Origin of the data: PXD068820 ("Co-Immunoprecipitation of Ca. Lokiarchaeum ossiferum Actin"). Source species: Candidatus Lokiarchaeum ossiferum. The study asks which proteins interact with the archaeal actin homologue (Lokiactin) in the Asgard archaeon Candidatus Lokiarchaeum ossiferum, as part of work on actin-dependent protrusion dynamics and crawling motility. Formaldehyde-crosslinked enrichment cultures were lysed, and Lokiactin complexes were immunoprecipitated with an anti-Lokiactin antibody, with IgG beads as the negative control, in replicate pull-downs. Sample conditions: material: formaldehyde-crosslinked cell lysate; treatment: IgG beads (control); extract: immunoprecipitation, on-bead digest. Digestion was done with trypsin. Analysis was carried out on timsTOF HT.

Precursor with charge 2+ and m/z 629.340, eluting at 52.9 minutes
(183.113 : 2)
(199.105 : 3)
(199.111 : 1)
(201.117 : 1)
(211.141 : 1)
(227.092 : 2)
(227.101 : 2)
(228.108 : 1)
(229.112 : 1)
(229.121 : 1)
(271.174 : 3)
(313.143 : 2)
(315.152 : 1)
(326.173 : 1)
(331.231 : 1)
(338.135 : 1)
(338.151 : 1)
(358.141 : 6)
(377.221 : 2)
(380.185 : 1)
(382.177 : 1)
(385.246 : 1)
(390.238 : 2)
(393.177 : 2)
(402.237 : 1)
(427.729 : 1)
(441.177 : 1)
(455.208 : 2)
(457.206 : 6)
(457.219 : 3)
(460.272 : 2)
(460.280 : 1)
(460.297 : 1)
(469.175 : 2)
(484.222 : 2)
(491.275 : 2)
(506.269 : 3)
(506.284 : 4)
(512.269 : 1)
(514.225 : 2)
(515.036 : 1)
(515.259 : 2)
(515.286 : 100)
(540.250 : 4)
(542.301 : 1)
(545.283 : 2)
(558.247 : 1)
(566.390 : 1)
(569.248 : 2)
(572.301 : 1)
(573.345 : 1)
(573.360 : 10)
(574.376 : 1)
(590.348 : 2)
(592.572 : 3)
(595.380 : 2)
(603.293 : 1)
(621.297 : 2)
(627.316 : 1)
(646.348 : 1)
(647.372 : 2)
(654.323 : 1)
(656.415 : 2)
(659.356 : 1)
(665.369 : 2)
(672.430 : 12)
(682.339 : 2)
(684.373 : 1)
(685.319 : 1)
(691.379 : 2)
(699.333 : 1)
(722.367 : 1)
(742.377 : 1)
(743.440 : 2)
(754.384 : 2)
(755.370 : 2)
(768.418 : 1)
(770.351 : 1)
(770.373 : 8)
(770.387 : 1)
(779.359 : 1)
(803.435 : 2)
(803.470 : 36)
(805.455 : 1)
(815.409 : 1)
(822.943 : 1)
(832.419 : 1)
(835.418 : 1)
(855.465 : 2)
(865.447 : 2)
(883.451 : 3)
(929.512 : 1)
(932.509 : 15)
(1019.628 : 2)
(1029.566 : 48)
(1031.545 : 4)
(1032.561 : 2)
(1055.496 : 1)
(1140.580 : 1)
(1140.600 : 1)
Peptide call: VEPEMVLEALK, 99%
Bonds covered: 7 of 10 | Protein match: F420-non-reducing hydrogenase iron-sulfur subunit D (NEF87_000186, A0ABY6HK55) | Position in protein: 65-75 | Measured neutral mass: 1256.665 Da | Order taken from the database: V1-E2, A9-K11
Fragment assignments:
  331.231 y3
  460.280 y4
  573.360 y5
  672.430 y6
  803.470 y7
  402.237 y7 2+
  932.509 y8
  1029.566 y9
  515.286 y9 2+
  229.121 b2
  326.173 b3
  455.208 b4
  685.319 b6
  506.284 y9-H2O 2+
  1140.600 y10-H2O
  227.101 int. EP
  358.141 int. PEM
  699.333 int. PEMVLE